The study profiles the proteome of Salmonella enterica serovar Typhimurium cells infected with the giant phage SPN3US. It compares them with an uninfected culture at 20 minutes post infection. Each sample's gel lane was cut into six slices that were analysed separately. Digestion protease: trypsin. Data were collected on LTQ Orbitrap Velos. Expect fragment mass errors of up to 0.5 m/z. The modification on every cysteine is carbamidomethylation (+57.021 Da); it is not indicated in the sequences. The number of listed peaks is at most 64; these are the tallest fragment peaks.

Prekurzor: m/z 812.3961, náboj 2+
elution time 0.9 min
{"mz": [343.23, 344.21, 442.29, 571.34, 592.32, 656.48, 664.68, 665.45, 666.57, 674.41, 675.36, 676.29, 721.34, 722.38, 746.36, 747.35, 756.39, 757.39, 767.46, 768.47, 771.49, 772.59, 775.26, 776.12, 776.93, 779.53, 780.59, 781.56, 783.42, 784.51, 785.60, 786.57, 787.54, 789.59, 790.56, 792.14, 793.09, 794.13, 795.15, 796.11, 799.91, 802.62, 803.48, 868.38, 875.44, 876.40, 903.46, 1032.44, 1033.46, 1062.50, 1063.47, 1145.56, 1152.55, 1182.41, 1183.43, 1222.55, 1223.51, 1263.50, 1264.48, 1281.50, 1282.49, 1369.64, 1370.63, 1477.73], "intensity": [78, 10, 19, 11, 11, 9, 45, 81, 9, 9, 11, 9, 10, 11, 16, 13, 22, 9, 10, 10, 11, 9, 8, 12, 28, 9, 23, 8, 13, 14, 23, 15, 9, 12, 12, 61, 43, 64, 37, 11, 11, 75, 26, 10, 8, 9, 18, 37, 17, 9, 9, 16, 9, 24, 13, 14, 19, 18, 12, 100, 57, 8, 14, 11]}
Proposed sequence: VTDYLQ(deam)M(ox)GQEVPVK 99%
Mods: deamidation on Q6 and oxidation on M7 | Chemical formula: C71H114N16O25S | Theoretical neutral mass: 1622.7862 Da | Precursor error: -5.2 ppm | Share of listed intensity explained: 35% | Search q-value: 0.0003 | Precursor neutral mass: 1622.778 Da
Matched peaks:
343.23 → y3
442.29 → y4
571.34 → y5
592.32 → b5
721.34 → b6
756.39 → y7
757.39 → y7 isotope
868.38 → b7
903.46 → y8
1032.44 → y9
1033.46 → y9 isotope
1145.56 → y10
1182.41 → b10
1183.43 → b10 isotope
1263.50 → b11-H2O
1281.50 → b11
1282.49 → b11 isotope
1477.73 → b13